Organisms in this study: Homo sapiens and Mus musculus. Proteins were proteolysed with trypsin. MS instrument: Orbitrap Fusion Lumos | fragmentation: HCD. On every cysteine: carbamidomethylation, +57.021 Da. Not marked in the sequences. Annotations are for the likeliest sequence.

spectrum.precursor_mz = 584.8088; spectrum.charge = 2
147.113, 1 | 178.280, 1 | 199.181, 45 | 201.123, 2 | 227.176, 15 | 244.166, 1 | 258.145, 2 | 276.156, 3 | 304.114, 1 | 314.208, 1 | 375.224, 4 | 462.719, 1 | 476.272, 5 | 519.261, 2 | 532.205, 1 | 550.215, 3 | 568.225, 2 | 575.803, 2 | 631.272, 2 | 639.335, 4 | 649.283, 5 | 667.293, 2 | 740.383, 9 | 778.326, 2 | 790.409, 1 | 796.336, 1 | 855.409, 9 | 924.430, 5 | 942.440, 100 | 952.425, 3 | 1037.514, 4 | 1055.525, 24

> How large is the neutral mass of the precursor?
A neutral mass of 1167.603 Da follows from (m/z − 1.00728) × 2.

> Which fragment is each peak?
- 147.11: y1 +K
- 276.16: y2 +E
- 375.22: y3 +V
- 476.27: y4 +T
- 639.34: y5 +Y
- 740.38: y6 +T
- 855.41: y7 +D
- 942.44: y8 +S
- 1055.53: y9 +L
- 227.18: b2 +IL
- 314.21: b3 +S
- 258.15: y2-H2O
- 924.43: y8-H2O
- 462.72: y8-H2O++
- 1037.51: y9-H2O
- 519.26: y9-H2O++
- 199.18: a2
- 575.80: precursor-H2O++
- 201.12: internal LS
- 304.11: internal SDT

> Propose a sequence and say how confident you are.
ILSDTYTVEK (99%)